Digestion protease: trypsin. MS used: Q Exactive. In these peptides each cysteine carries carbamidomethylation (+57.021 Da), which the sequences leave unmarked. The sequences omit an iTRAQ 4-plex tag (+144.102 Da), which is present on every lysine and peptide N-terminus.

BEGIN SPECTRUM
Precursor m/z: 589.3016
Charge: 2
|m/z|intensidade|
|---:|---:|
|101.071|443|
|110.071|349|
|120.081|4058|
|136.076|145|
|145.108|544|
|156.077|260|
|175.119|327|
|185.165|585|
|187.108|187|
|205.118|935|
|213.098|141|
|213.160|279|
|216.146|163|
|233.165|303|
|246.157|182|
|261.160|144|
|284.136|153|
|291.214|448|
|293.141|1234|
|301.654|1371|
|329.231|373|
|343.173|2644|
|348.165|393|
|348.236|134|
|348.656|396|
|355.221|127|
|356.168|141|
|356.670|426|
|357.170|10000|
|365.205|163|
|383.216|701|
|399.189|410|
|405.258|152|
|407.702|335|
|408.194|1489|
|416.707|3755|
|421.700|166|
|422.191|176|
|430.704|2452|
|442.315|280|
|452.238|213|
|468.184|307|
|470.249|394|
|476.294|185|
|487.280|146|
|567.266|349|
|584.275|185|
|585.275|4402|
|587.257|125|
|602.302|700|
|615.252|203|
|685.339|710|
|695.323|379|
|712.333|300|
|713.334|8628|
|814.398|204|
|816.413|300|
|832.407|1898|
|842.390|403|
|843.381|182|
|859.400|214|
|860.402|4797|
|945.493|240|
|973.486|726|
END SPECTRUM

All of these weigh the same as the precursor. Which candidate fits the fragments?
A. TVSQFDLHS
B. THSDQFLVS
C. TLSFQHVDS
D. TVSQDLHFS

THSDQFLVS, candidate B.

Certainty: confident
Fragment matches: b5++ (357.170); b5 (713.334); b6 (860.402); b4 (585.275); immonium F (120.081); b6++ (430.704); a6 (832.407); b4++ (293.141); y2 (205.118); b7 (973.486); a5 (685.339); b2 (383.216); LV-CO internal (185.165); whole tag (145.108); immonium Q (101.071); b6-H2O (842.390); b5-NH3++ (348.656); b3 (470.249); b5-H2O++ (348.165); b5-H2O (695.323); immonium H (110.071); b4-H2O (567.266); HSDQ internal (468.184); FL-CO internal (233.165); LV internal (213.160); a7 (945.493); b3-H2O (452.238); y2-H2O (187.108); b1 (246.157); b6-NH3 (843.381); b6-NH3++ (422.191); b6-H2O++ (421.700); b2-H2O (365.205); b4-H2O++ (284.136); FL internal (261.160); a2 (355.221)